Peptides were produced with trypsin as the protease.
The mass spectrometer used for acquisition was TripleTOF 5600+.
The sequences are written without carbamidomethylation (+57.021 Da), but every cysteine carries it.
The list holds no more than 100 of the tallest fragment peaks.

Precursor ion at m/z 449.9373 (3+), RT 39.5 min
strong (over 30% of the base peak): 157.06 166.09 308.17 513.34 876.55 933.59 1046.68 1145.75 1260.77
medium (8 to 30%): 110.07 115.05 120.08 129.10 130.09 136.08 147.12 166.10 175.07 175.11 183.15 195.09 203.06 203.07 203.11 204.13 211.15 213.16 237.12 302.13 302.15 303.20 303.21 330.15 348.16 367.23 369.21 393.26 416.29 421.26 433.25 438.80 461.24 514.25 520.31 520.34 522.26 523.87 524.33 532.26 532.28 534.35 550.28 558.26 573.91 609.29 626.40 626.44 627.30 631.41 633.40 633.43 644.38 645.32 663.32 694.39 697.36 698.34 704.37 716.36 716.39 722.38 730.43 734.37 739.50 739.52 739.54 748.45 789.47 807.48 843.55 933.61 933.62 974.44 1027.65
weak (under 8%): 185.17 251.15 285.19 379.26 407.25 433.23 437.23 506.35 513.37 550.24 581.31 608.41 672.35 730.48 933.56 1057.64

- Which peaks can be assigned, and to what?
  {"110.07": "immonium H", "129.10": "y1-H2O", "130.09": "y1-NH3", "147.12": "y1", "175.07": "a2", "203.06": "b2", "204.13": "y2", "302.13": "b3", "303.20": "y3", "308.17": "int LGH", "416.29": "y4", "421.26": "int LGHI", "513.34": "y5", "609.29": "b6", "626.44": "y6", "694.39": "a7", "704.37": "b7-H2O", "722.38": "b7", "739.52": "y7", "876.55": "y8", "933.59": "y9", "1046.68": "y10", "1145.75": "y11", "1260.77": "y12"}

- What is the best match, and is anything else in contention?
  1) SDVLGHILPIVGK, 0.99